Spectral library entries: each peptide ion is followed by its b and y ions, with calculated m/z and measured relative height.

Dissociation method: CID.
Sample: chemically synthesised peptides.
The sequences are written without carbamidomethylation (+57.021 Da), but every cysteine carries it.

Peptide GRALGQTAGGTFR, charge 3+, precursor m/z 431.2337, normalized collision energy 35
"292.169","3" = b6 2+
"304.661","9" = y6 2+
"342.693","6" = b7 2+
"355.185","19" = y7 2+
"378.212","66" = b8 2+
"398.251","19" = b4
"406.722","16" = b9 2+
"423.235","6" = y3
"480.257","19" = y4
"537.278","100" = y5
"583.331","6" = b6
"608.315","12" = y6
"684.379","6" = b7

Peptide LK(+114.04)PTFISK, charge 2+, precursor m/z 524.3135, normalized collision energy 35
"234.145","2" = y2
"356.229","24" = b2
"467.771","7" = y7 2+
"494.297","1" = y4
"692.398","100" = y6
"814.482","3" = b6

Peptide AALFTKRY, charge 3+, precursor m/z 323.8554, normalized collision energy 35
"143.081","17" = b2
"357.700","11" = y5 2+
"414.242","73" = y6 2+
"449.761","100" = y7 2+
"567.325","2" = y4

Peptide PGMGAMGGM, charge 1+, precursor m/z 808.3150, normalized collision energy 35
"264.101","5" = y3
"286.122","9" = b3
"343.143","12" = b4
"395.142","24" = y4
"414.181","81" = b5
"466.179","9" = y5
"523.200","19" = y6
"545.221","100" = b6
"602.242","28" = b7
"654.241","37" = y7
"659.264","29" = b8
"711.262","27" = y8

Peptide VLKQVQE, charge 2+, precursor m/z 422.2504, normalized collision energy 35
"148.060","17" = y1
"213.160","32" = b2
"276.119","13" = y2
"341.255","3" = b3
"348.724","21" = b6 2+
"372.716","3" = y6 2+
"375.187","3" = y3
"469.313","2" = b4
"503.246","6" = y4
"568.382","20" = b5
"631.341","100" = y5
"696.440","35" = b6
"744.425","7" = y6

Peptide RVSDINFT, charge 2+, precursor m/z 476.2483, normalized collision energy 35
"267.134","9" = y2
"343.209","2" = b3
"381.177","3" = y3
"416.719","100" = b7 2+
"458.236","9" = b4
"571.320","8" = b5
"685.363","33" = b6
"832.431","30" = b7

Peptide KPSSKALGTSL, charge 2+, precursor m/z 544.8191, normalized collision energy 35
"219.134","20" = y2
"226.155","24" = b2
"264.661","4" = b5 2+
"300.179","2" = b6 2+
"313.187","4" = b3
"320.182","4" = y3
"356.721","4" = b7 2+
"377.203","6" = y4
"385.232","2" = b8 2+
"400.219","10" = b4
"432.245","6" = y9 2+
"435.756","10" = b9 2+
"479.272","44" = b10 2+
"480.772","82" = y10 2+
"490.287","10" = y5
"528.314","22" = b5
"561.324","6" = y6
"599.351","8" = b6
"689.419","4" = y7
"712.435","24" = b7
"769.457","8" = b8
"776.451","8" = y8
"863.483","36" = y9
"870.504","10" = b9
"957.536","2" = b10
"960.536","100" = y10

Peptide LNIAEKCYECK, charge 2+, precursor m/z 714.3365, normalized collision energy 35
"228.134","34" = b2
"307.143","41" = y2
"341.218","19" = b3
"412.255","10" = b4
"436.186","10" = y3
"444.191","3" = y6 2+
"496.747","9" = b8 2+
"508.712","2" = y7 2+
"541.298","16" = b5
"544.231","21" = y8 2+
"561.268","3" = b9 2+
"599.249","29" = y4
"600.773","98" = y9 2+
"641.284","9" = b10 2+
"657.794","53" = y10 2+
"669.393","24" = b6
"759.280","64" = y5
"829.424","14" = b7
"887.375","66" = y6
"992.487","9" = b8
"1016.418","60" = y7
"1087.455","100" = y8
"1121.530","55" = b9
"1200.539","22" = y9
"1281.560","16" = b10

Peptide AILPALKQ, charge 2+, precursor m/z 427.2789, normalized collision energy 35
"147.076","5" = y1
"185.128","30" = b2
"275.171","3" = y2
"278.676","5" = y5 2+
"298.213","39" = b3
"335.218","41" = y6 2+
"388.255","2" = y3
"459.293","1" = y4
"556.345","100" = y5
"579.386","5" = b6
"669.429","30" = y6
"707.481","8" = b7

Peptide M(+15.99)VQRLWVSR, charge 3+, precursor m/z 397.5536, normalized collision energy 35
"247.111","11" = b2
"262.151","25" = y2
"266.139","18" = b4 2+
"322.681","7" = b5 2+
"361.219","100" = y3
"375.170","7" = b3
"408.746","29" = y6 2+
"415.721","32" = b6 2+
"465.255","11" = b7 2+
"472.775","93" = y7 2+
"522.309","14" = y8 2+
"531.271","11" = b4
"547.299","25" = y4
"644.355","21" = b5

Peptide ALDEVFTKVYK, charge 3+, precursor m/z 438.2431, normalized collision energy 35
"185.128","6" = b2
"507.287","3" = y8 2+
"564.800","100" = y9 2+
"621.342","5" = y10 2+

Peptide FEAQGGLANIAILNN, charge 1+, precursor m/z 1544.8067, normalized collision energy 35
"703.341","2" = b7
"771.436","4" = y7
"774.378","9" = b8
"842.473","2" = y8
"888.421","11" = b9
"1001.505","49" = b10
"1012.579","1" = y10
"1069.600","3" = y11
"1072.542","38" = b11
"1185.626","96" = b12
"1298.710","100" = b13
"1412.753","2" = b14

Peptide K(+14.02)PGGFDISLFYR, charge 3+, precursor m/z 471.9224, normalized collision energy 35
"175.119","1" = y1
"240.171","1" = b2
"243.129","7" = y3 2+
"251.145","3" = b5 2+
"299.671","21" = y4 2+
"308.658","2" = b6 2+
"338.182","21" = y2
"343.187","43" = y5 2+
"354.214","1" = b4
"365.200","36" = b7 2+
"399.729","16" = y6 2+
"408.716","37" = b8 2+
"465.258","27" = b9 2+
"485.251","100" = y3
"538.792","17" = b10 2+
"587.798","6" = y10 2+
"598.335","27" = y4
"616.309","10" = b6
"620.324","1" = b11 2+
"685.367","30" = y5
"729.393","22" = b7
"798.451","4" = y6
"816.425","12" = b8
"929.509","3" = b9

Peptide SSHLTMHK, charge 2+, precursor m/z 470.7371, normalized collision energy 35
"147.113","6" = y1
"175.071","4" = b2
"263.635","4" = b5 2+
"284.172","5" = y2
"312.130","15" = b3
"383.705","100" = y6 2+
"397.684","10" = b7 2+
"415.212","7" = y3
"425.214","17" = b4
"427.221","11" = y7 2+
"516.260","27" = y4
"526.262","6" = b5
"629.344","30" = y5
"657.302","5" = b6
"766.403","12" = y6
"794.361","20" = b7